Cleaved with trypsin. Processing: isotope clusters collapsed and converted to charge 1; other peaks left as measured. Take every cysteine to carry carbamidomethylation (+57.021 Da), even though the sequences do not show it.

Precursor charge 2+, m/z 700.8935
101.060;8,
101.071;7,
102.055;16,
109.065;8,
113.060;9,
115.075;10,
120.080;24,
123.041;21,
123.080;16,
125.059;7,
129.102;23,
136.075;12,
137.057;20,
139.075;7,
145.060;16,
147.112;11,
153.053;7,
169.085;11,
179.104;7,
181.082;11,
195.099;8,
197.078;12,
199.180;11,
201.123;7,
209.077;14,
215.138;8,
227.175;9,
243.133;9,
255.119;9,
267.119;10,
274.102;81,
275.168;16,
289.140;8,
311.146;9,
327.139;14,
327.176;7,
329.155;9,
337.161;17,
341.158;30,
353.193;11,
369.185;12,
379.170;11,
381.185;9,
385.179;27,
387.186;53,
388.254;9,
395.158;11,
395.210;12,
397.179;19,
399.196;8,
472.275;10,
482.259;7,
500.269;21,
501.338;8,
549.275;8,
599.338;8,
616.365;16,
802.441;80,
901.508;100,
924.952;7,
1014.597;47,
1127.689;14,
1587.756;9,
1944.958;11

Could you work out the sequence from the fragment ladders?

The uncharged mass of the precursor at m/z 700.8935 (2+) is 1399.772 Da.

In the y series, reading runs from the C-terminus and begins at water plus a proton (19.018):
y1 147.112: +128.094 = K
y ion 275.168: +128.056 = perhaps Q, or A + G (order unknown)
y ion 388.254: +113.086 = L/I
y ion 501.338: +113.084 = L/I
y ion 616.365: +115.027 = D
y ion 802.441: +186.076 = W
y ion 901.508: +99.067 = V
y ion 1014.597: +113.089 = L/I
Between the last y ion and the whole peptide (MH+): 386.18 = residues left unassigned

Beginning at a proton (1.007), read the b ions from the N-terminus:
b2 145.060: +144.053 = perhaps G + S (order unknown)
b3 274.102: +129.042 = E
b4 387.186: +113.084 = L/I
b5 500.269: +113.083 = L/I
b6 599.338: +99.069 = V

So far the sequence reads (144.053 Da)ELLVWDLL(128.056 Da)K, with masses in place of the unread parts. L = Leu or Ile.

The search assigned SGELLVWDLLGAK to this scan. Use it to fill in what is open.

- SG: calculated 144.053, observed 144.053
- GA: calculated 128.059, observed 128.056
Its calculated mass is 1399.771 Da, and the precursor gives 1399.772.

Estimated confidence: secure, 99%
Assigned peaks: imm(E) = 102.055 | y1-H2O = 129.102 | b2 = 145.060 | y1 = 147.112 | internal LL-CO = 199.180 | y2-NH3 = 201.123 | internal EL-CO = 215.138 | internal LL = 227.175 | internal EL = 243.133 | b3 = 274.102 | y3 = 275.168 | b4 = 387.186 | y4 = 388.254 | a5 = 472.275 | b5-H2O = 482.259 | b5 = 500.269 | y5 = 501.338 | b6 = 599.338 | y6 = 616.365 | y7 = 802.441 | y8 = 901.508 | y9 = 1014.597